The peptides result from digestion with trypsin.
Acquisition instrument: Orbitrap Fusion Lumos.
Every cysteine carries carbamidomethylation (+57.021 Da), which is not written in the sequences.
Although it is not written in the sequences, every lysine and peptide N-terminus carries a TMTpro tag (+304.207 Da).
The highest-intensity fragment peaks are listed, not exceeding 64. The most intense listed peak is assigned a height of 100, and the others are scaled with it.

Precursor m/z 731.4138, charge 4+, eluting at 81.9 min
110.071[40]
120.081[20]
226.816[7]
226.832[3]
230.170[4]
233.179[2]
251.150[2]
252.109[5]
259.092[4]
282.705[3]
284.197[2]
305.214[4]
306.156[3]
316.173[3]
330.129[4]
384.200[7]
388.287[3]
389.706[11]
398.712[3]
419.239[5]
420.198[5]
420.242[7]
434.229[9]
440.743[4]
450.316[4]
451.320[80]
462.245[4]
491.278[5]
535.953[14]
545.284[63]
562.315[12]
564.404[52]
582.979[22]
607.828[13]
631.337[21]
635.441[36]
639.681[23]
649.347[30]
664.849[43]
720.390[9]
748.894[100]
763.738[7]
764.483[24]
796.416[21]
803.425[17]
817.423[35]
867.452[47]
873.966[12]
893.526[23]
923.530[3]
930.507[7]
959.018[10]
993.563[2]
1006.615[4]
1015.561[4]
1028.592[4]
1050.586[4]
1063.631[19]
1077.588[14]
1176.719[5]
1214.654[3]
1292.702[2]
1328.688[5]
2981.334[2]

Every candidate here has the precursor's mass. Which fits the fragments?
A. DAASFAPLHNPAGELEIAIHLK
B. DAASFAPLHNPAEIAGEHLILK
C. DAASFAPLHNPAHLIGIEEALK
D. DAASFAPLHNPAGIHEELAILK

C, that is, DAASFAPLHNPAHLIGIEEALK. Totals of matched b and y ions: 17 for A, 17 for B, 32 for C and 17 for D.

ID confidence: high
Peaks accounted for: {"Imm-H": 110.071, "Imm-F": 120.081, "int LH": 251.150, "int HN": 252.109, "int EE": 259.092, "y2++": 282.705, "int LIG": 284.197, "intact tag": 305.214, "int PAH": 306.156, "int EEA": 330.129, "int APLH": 419.239, "int HNPA": 420.198, "b1+": 420.242, "y1+": 451.320, "int PLHN": 462.245, "b2+": 491.278, "b13+++": 545.284, "b3+": 562.315, "y2+": 564.404, "b14+++": 582.979, "b9++": 607.828, "b4-H2O+": 631.337, "y3+": 635.441, "b16+++": 639.681, "b4+": 649.347, "b10++": 664.849, "b18+++": 720.390, "b12++": 748.894, "y4+": 764.483, "b5+": 796.416, "b13++": 817.423, "b6+": 867.452, "b14++": 873.966, "y5+": 893.526, "y14++": 923.530, "b15++": 930.507, "b16++": 959.018, "y6+": 1006.615, "b17++": 1015.561, "y16++": 1028.592, "y7+": 1063.631, "b8+": 1077.588, "y8+": 1176.719, "b9+": 1214.654, "b10+": 1328.688}